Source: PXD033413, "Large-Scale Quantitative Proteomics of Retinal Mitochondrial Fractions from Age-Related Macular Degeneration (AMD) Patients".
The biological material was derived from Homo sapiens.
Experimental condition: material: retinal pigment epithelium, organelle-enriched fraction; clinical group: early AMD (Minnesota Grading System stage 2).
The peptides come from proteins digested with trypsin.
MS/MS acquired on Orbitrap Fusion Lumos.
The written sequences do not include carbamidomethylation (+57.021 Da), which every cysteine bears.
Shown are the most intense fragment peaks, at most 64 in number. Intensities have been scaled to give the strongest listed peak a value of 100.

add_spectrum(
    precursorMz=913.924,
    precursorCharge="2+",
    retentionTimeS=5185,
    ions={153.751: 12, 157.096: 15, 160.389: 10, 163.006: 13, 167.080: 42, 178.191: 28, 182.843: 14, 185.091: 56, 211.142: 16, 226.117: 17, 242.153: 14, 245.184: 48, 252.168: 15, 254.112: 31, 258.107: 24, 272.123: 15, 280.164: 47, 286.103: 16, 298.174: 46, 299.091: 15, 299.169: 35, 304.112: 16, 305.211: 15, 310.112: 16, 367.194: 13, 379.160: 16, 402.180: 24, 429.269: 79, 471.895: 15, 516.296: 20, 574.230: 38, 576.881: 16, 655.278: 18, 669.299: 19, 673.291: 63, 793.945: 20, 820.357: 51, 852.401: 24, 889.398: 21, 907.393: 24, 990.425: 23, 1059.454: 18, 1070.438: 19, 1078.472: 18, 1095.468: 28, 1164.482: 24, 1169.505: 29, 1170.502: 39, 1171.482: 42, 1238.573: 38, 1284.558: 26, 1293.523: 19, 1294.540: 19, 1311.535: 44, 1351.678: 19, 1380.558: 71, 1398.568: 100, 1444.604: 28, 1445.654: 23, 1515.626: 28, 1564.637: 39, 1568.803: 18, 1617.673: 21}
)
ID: TYHGDVFSTSSESPSII
Conf.: high, 99%
Other contenders: n/a
Monoisotopic mass: 1825.8370 Da
Explained intensity: 56%
Bonds covered: 9 of 16
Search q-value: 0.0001
Protein: Tyrosine-protein phosphatase non-receptor type 13 (PTPN13, Q12923)
Position in protein: 406-422
Species: Homo sapiens
Observed mass: 1825.833 Da
Cleavage: one end was not made by the enzyme
Peak assignments: b13 = 1398.568, y4 = 429.269, b13-H2O = 1380.558, b6 = 673.291, internal SP = 185.091, b7 = 820.357, y2 = 245.184, internal PSI-H2O = 280.164, internal PSI = 298.174, b12 = 1311.535, internal SP-H2O = 167.080, b15-H2O = 1564.637, b5 = 574.230, b10 = 1095.468, b3 = 402.180, b11-H2O = 1164.482, b8 = 907.393, b9-H2O = 990.425, y5 = 516.296, b12-H2O = 1293.523, b6-H2O = 655.278, internal SSE = 304.112, internal HGD = 310.112, internal SSE-H2O = 286.103, internal SP-CO = 157.096, internal GDV = 272.123